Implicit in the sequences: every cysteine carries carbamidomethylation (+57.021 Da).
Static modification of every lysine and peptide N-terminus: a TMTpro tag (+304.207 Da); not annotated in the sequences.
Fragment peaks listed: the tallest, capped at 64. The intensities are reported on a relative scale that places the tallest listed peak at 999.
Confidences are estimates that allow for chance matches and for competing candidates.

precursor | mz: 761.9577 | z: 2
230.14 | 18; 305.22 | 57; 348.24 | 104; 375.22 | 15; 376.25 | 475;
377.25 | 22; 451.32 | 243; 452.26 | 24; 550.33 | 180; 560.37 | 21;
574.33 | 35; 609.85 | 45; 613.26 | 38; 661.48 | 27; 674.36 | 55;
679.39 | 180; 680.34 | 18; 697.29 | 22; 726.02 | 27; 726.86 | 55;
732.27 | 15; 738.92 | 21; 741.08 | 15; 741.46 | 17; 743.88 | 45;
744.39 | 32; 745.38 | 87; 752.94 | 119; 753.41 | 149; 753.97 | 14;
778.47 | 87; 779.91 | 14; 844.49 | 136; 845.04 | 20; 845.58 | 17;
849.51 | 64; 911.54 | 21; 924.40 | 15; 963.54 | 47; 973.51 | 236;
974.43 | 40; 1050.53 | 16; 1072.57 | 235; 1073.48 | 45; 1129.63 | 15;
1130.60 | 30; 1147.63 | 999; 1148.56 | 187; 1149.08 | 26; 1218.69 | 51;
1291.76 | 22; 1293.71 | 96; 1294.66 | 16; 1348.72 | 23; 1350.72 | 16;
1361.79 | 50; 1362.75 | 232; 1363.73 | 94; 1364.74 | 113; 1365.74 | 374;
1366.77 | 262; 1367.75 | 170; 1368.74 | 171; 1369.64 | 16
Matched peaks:
mz,ion
451.32,y1+ +K
550.33,y2+ +V
679.39,y3+ +E
778.47,y4+ +V
849.51,y5+ +A
963.54,y6+ +N
1147.63,y8+ +PS
574.33,y8++
376.25,b1+ +A
560.37,b3+ +PS
674.36,b4+ +N
745.38,b5+ +A
844.49,b6+ +V
973.51,b7+ +E
1072.57,b8+ +V
661.48,y3-H2O+
1129.63,y8-H2O+
1130.60,y8-NH3+
348.24,a1+
752.94,p-H2O++
377.25,b1+ isotope
452.26,y1+ isotope
680.34,y3+ isotope
974.43,b7+ isotope
1073.48,b8+ isotope
1148.56,y8+ isotope
Match: APSNAVEVK 99%
PTMs: only the fixed ones | Elemental formula: C55[13C]14H117N13[15N]4O20 | Monoisotopic mass: 1521.9012 Da | Error: -0.2 ppm | Bonds covered: 7 of 8 | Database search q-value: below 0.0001 | Protein match: Bifunctional purine biosynthesis protein PurH (purH, A0A291QEP5) | Measured neutral mass: 1521.901 Da

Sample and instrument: Organism of origin: Streptomyces formicae. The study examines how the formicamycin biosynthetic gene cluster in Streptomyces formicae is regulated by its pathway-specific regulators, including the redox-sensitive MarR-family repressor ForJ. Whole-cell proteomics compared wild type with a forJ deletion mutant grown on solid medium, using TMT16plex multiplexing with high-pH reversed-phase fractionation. Conditions of this sample: material: whole-cell biomass; medium: SFM agar; time: 5 days growth. Protease: trypsin. Tandem mass spectra were obtained on Orbitrap Eclipse by means of CID fragmentation. Fragment tolerance: 0.5 m/z.